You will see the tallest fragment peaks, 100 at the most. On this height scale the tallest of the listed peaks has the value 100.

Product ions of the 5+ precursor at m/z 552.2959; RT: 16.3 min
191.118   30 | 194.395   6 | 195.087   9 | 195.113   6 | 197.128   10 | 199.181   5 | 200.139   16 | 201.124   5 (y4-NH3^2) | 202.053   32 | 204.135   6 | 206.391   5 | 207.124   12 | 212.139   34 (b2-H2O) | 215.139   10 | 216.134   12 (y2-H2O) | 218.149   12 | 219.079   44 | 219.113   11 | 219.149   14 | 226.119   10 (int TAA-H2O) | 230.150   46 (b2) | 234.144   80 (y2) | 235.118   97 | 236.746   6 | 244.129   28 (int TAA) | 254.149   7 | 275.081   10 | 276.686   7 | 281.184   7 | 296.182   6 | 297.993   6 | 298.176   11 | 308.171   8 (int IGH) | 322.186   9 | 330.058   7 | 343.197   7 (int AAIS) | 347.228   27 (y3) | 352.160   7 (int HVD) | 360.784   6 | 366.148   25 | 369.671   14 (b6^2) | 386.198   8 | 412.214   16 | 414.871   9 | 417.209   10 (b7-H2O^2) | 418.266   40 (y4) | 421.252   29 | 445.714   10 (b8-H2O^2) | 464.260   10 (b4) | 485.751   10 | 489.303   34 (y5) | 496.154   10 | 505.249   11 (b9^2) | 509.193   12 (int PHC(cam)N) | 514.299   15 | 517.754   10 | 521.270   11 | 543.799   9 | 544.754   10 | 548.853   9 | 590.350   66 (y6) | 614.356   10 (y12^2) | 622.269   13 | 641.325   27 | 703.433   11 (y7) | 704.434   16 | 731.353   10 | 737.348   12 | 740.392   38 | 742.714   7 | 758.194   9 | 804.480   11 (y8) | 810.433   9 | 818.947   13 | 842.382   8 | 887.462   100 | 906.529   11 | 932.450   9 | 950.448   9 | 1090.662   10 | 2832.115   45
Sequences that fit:
1) TKPHC(cam)NIGTIGHVDHGKTTLTAAISK (prob. 99%)
Elemental formula: C118H197N37O37S; Source protein: Elongation factor Tu (tuf, C7GG86); Protein's organism: Roseburia intestinalis; Measured neutral mass: 2756.443 Da

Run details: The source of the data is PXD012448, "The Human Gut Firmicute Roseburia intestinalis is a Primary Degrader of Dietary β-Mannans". The origin of the sample is Roseburia intestinalis L1-82. Recorded for this sample: strain: L1-82; genome: PRJNA30005; medium: YCFA with 0.5% glucose; time: mid-exponential phase. Protease for the digest: trypsin. Spectra were acquired by HCD fragmentation; the instrument was Q Exactive.